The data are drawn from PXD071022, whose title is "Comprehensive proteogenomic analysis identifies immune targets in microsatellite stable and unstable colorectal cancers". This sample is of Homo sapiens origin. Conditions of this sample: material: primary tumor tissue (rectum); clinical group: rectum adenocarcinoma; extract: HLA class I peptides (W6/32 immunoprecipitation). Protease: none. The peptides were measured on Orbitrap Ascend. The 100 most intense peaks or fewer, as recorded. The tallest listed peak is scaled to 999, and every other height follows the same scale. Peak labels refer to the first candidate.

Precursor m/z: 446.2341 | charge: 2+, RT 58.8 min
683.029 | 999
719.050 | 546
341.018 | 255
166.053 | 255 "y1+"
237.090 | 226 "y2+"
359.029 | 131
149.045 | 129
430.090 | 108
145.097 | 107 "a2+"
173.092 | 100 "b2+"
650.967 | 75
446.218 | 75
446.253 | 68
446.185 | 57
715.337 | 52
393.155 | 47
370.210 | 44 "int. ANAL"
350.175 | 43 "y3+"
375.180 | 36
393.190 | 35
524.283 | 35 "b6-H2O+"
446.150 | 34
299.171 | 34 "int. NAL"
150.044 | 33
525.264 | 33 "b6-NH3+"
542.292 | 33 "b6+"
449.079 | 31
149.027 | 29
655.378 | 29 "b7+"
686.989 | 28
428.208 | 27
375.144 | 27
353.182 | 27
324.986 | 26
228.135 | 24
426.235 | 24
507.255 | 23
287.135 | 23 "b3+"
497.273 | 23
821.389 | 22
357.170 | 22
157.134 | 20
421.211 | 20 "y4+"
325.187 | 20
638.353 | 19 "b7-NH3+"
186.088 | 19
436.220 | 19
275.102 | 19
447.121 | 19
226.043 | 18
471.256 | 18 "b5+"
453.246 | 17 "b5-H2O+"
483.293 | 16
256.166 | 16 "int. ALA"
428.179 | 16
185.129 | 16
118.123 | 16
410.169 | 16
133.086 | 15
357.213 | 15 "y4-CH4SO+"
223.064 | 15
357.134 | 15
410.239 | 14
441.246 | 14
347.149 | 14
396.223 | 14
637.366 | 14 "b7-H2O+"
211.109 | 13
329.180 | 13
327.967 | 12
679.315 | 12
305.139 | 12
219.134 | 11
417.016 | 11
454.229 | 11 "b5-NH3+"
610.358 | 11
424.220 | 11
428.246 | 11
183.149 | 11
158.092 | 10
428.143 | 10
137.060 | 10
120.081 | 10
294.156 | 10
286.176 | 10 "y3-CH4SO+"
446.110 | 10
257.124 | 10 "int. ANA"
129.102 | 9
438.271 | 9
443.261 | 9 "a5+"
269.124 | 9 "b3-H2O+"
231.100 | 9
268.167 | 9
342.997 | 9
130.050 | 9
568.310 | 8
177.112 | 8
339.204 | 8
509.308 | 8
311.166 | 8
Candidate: TANALALAM(ox) (0.99)
Modifications: oxidation on M9; Elemental formula: C37H66N10O13S; Calculated mass: 890.4532 Da; Intensity explained: 24%; Cleavages seen: 6 of 8; From protein: Proteasome subunit beta type-6 (PSMB6, P28072); Residues: 190-198; Organism: Homo sapiens; Order not shown by the fragments: T1-A2, A4-L5